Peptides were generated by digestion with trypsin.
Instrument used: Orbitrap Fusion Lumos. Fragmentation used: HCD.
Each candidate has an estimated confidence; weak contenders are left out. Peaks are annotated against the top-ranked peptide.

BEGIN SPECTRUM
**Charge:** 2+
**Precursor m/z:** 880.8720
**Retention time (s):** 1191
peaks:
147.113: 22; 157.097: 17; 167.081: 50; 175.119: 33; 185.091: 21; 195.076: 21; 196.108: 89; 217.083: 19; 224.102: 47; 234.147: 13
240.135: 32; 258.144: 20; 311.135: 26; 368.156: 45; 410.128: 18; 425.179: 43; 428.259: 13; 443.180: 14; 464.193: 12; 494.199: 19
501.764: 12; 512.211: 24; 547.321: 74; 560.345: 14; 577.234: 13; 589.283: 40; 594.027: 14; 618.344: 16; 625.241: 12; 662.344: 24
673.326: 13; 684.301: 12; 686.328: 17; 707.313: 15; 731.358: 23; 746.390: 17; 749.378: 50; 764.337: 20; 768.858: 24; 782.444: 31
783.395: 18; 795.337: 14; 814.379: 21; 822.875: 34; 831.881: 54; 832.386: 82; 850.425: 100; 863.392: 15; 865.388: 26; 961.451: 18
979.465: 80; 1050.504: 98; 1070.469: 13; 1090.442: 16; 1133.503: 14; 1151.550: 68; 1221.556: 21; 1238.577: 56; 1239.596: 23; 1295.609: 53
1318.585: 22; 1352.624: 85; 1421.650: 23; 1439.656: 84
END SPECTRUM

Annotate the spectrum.
157.097 internal-PS-CO, 167.081 internal-PS-H2O, 175.119 y1, 185.091 internal-PS, 217.083 internal-DT, 224.102 b3-H3PO4, 311.135 b4-H3PO4, 368.156 b5-H3PO4, 425.179 b6-H3PO4, 428.259 y4-H2O, 512.211 b7-H3PO4, 547.321 y5, 662.344 y6, 749.378 y7, 768.858 y16++, 831.881 parent-H3PO4++, 832.386 parent-H3PO4++ 13C, 850.425 y8, 961.451 y9-H2O, 979.465 y9, 1050.504 y10, 1151.550 y11, 1221.556 y12-NH3, 1238.577 y12, 1295.609 y13, 1352.624 y14, 1421.650 y15-H2O, 1439.656 y15

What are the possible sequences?
GS(ph)PSGGSTAETSDTASIR (confidence 98%)

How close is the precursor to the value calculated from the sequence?
Computed m/z 880.8704, giving +1.9 ppm error.

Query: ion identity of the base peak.
For m/z 850.425, the assignment is y8: the last 8 residues (TSDTASIR), charge 1+.

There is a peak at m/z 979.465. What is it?
The m/z 979.465 peak is y9, meaning the last 9 residues (ETSDTASIR), charge 1+.

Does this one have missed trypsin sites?
None.